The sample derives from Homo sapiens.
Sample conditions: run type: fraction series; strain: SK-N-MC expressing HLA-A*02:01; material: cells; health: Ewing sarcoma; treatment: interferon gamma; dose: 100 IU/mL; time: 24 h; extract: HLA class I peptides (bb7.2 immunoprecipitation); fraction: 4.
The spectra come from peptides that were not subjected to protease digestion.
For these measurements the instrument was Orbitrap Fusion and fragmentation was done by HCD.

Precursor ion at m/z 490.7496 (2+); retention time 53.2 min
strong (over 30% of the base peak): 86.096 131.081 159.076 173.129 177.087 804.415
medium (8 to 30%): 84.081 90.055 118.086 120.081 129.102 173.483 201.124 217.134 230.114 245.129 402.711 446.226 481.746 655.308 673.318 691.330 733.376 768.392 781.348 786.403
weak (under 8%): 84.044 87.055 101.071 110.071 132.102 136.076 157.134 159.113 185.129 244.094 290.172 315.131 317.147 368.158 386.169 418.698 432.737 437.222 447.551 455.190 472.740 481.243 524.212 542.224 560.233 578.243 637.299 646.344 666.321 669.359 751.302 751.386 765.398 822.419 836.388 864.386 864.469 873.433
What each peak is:
86.096 imm. L/I
177.087 y2
159.076 b2
173.129 int SL-CO
131.081 a2
804.415 b9
786.403 b9-H2O
201.124 int SL
691.330 b8
673.318 b8-H2O
230.114 b3
90.055 y1
481.746 precursor-H2O++
733.376 y8-H2O
386.169 b5-H2O
290.172 y3
317.147 b4
873.433 b10-H2O
751.386 y8
560.233 b7-H2O
646.344 y7-H2O
578.243 b7
822.419 y9
Top hit: SAASSSSLLSA, high
Calculated mass: 979.4822 Da
Error: +2.5 ppm
Intensity explained: 61%
Backbone bonds with an ion: 7 of 10